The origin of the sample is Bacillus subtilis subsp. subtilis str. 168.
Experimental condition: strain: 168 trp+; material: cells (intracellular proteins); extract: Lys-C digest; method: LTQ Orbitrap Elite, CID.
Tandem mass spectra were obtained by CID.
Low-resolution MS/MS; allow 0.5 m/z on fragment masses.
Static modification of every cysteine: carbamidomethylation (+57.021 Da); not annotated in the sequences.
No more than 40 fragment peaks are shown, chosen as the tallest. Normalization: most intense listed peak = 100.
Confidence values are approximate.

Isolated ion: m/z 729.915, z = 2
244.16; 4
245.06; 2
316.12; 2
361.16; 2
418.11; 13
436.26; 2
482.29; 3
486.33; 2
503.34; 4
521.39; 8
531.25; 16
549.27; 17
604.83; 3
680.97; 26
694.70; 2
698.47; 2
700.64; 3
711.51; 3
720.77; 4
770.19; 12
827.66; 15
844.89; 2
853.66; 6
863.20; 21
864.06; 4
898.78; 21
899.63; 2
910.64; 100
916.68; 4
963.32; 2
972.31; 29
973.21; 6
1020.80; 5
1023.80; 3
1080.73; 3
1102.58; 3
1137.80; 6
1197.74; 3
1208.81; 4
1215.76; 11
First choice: SYAGGIPLETLIPK - 0.99
Modifications: none
Chemical formula: C68H111N15O20
Intensity explained: 52%
Protein match: Malate dehydrogenase (mdh, P49814)
Location: 191-204
Organism: Bacillus subtilis
Observed mass: 1457.815 Da
Order not fixed by the main ion series: S1-Y2, P7-L11, P13-K14
Fragment ions: 244.16 y2, 910.64 y8, 1023.80 y9, 1080.73 y10, 1137.80 y11, 1208.81 y12, 436.26 b5, 549.27 b6, 1102.58 b11, 1215.76 b12, 503.34 y9-H2O++, 361.16 b4-H2O, 418.11 b5-H2O, 531.25 b6-H2O, 1197.74 b12-H2O, 521.39 a6